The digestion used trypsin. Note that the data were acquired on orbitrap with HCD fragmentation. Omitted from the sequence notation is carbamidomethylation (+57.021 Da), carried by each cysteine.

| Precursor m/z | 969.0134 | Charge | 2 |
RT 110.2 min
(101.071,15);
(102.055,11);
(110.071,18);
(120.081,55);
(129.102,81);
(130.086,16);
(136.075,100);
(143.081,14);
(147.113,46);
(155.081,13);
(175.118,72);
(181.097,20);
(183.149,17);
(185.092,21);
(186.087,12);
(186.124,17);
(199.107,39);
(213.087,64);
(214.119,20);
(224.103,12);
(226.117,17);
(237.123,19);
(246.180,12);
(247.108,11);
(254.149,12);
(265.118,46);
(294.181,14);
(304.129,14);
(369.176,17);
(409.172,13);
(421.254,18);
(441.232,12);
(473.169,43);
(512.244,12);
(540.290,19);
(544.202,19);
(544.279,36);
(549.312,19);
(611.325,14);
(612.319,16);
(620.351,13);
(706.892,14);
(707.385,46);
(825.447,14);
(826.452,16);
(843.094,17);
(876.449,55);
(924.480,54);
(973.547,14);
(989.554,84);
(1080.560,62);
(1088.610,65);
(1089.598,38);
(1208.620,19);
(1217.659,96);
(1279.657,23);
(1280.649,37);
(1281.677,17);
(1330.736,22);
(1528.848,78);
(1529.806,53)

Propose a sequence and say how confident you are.
- YTGSPTIEVLQQAQFVR [confident, 99%]

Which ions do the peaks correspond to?
ion	m/z
Imm-Q	101.071
Imm-E	102.055
Imm-F	120.081
Imm-Y	136.075
y1	175.118
internal PT-18	181.097
internal SP	185.092
internal PT	199.107
a2	237.123
b2-18	247.108
b2	265.118
b3-18	304.129
b4	409.172
y3	421.254
internal PTIE	441.232
y4	549.312
y5	620.351
y12-18^2+	707.385
y8	989.554
y9	1088.610
y10	1217.659
y11	1330.736
y13	1528.848

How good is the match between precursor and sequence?
With a calculated m/z of 969.0100, the error comes to +3.5 ppm.

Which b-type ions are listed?
b2 and b4.